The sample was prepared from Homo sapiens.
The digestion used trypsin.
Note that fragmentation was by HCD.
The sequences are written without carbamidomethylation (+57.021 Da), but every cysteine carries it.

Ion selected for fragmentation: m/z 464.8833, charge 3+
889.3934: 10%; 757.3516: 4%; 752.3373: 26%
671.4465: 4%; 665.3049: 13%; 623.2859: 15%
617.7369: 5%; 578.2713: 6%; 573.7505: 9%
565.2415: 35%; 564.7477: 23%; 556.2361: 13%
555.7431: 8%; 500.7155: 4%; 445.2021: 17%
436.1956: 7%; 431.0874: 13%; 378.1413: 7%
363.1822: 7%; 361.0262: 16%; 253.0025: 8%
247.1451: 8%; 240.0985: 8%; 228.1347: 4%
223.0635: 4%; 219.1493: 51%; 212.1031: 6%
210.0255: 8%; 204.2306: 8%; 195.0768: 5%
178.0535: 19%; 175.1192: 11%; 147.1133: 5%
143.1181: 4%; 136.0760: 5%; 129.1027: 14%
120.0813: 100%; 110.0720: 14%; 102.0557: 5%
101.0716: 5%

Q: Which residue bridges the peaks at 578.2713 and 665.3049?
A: The match is serine (S): gap 87.0336, residue mass 87.0320.

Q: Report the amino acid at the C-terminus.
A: The residue is arginine (R).

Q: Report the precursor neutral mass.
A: That works out to 1391.628 Da: (m/z − 1.00728) × 3.

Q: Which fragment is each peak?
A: 101.07 = imm(Q), 102.06 = imm(E), 110.07 = imm(H), 120.08 = imm(F), 175.12 = y1, 219.15 = a2, 228.13 = int(VQ), 247.15 = b2, 363.18 = y3, 436.20 = y8-H2O²⁺, 445.20 = y8²⁺, 500.72 = y9-H2O²⁺, 564.75 = y10-H2O²⁺, 565.24 = y10-NH3²⁺, 573.75 = y10²⁺, 578.27 = y5, 623.29 = y11²⁺, 665.30 = y6, 752.34 = y7, 889.39 = y8

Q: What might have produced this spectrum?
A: FVQEHSSSQGMR (prob. 99%)